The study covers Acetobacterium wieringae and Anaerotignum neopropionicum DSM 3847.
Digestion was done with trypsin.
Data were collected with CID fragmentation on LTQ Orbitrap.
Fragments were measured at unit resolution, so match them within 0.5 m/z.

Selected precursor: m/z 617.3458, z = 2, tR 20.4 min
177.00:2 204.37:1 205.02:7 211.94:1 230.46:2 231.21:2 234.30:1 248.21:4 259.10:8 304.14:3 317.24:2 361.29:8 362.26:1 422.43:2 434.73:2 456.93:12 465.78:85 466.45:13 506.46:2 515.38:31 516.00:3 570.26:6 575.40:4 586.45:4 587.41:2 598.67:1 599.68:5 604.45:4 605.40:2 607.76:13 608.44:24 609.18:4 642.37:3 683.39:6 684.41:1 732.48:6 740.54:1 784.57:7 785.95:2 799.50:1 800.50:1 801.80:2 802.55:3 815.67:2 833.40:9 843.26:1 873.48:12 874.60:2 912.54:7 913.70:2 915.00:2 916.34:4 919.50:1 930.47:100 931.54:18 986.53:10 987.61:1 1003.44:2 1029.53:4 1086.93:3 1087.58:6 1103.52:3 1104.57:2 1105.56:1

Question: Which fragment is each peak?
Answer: 248.21 = y2+; 361.29 = y3+; 604.45 = y5+; 732.48 = y6+; 833.40 = y7+; 930.47 = y8+; 465.78 = y8++; 1029.53 = y9+; 515.38 = y9++; 205.02 = b2+; 304.14 = b3+; 873.48 = b8+; 986.53 = b9+; 1087.58 = b10+; 586.45 = y5-H2O+; 912.54 = y8-H2O+; 456.93 = y8-H2O++; 608.44 = precursor-H2O++; 362.26 = y3+ M+1; 587.41 = y5-H2O+ M+1; 605.40 = y5+ M+1; 874.60 = b8+ M+1; 913.70 = y8-H2O+ M+1; 931.54 = y8+ M+1; 987.61 = b9+ M+1

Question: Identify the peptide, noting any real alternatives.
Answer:
1. GFVPTKQDITK, firm